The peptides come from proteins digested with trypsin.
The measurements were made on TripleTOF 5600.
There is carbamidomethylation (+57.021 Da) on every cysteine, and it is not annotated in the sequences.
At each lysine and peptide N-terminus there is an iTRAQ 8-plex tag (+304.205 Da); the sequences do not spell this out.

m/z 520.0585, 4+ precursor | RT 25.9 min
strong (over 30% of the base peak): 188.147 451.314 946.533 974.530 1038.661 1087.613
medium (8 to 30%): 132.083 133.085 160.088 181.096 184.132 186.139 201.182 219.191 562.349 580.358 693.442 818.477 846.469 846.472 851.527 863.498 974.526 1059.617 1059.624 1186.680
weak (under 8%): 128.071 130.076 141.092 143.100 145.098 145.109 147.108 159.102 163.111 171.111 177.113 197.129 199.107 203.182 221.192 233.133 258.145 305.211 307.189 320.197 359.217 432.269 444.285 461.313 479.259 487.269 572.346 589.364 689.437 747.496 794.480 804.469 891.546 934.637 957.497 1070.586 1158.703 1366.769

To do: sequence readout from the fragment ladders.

The 4+ precursor at m/z 520.0585 corresponds to a neutral mass of 2076.205 Da.

y-ion series, C-terminus onward, starting at 19.018 (water plus a proton):
y1 451.314: +432.296 = K(+304.21)
y2 580.358: +129.044 = E
y3 693.442: +113.084 = L/I
y4 794.480: +101.038 = T
y5 891.546: +97.066 = P
Between the last y ion and the whole peptide (MH+): 1185.67 = an unresolved gap

b series, N-terminal residue first, counted from a proton (1.007):
b1 461.313: +460.306 = R with the terminal +304.21
b2 589.364: +128.051 = Q
b4 846.472: +257.108 = a gap consistent with A + W, or E + Q
b5 974.530: +128.058 = Q
b6 1087.613: +113.083 = L/I
b7 1186.680: +99.067 = V

Putting the steps together: RQ[gap 257.108]QLVPTLEK. This is not a full sequence. L = Leu or Ile.

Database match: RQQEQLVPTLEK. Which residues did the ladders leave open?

Gap 257.108 -> QE (257.101)
Peptide mass: 2076.215 Da (calculated).

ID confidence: confident
What each peak is: 974.530: b5, 1087.613: b6, 451.314: y1, 946.533: a5, 1186.680: b7, 580.358: y2, 818.477: a4, 1059.617: a6, 846.472: b4, 693.442: y3, 562.349: y2-H2O, 461.313: b1, 891.546: y5, 689.437: a3, 305.211: whole tag, 794.480: y4, 589.364: b2, 359.217: b3^2+, 1070.586: b6-NH3, 572.346: b2-NH3, 1366.769: b9-H2O, 479.259: b5-NH3^2+, 957.497: b5-NH3